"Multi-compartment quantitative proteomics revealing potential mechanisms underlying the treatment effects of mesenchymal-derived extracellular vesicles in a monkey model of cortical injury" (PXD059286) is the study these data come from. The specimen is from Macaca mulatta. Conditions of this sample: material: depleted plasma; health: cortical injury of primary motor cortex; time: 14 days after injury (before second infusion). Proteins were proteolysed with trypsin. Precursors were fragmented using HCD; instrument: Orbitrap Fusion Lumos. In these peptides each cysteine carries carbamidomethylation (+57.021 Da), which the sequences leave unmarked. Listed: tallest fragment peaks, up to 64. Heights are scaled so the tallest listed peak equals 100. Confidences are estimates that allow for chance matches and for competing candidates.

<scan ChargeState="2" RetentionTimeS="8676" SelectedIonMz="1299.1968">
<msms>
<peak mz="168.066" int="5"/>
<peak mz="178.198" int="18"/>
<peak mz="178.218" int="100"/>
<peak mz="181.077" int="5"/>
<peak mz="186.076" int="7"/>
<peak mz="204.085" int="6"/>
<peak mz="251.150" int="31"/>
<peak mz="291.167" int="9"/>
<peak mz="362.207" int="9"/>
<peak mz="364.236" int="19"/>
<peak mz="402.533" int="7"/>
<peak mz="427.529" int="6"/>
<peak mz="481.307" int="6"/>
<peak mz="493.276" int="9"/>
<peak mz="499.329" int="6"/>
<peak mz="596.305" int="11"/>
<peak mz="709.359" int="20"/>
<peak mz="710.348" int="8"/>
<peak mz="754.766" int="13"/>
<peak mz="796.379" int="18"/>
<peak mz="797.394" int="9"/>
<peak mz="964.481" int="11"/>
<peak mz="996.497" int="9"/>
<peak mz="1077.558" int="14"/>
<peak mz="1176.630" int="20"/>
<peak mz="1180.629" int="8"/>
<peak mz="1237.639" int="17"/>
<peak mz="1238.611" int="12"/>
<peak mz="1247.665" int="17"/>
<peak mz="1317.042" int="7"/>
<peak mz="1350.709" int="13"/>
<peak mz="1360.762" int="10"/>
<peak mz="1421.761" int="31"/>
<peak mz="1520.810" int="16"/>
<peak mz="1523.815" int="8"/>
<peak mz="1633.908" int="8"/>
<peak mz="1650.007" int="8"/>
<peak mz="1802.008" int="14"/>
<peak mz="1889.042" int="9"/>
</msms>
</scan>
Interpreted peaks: {"291.167": "y3", "362.207": "y4", "596.305": "y6", "996.497": "y10", "1180.629": "y12", "1237.639": "y13", "1350.709": "y14", "1421.761": "y15", "1520.810": "y16", "1633.908": "y17", "1802.008": "y19", "1889.042": "y20", "251.150": "b2", "364.236": "b3", "493.276": "b4", "709.359": "b6", "796.379": "b7", "964.481": "b9", "1077.558": "b10", "1176.630": "b11", "1247.665": "b12", "1360.762": "b13"}
Shortlist:
1) LHLETDSPALVALGALDTALYAAGSK - near certain, 99%
Modified residues: none; Molecular formula: C116H189N29O38; Calculated mass: 2596.3748 Da; Bonds covered: 15 of 25; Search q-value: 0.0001; Residues whose order the peaks leave open: L1-H2, T5-D6, P8-A9, A15-L16, D17-L20, Y21-A22, G24-K26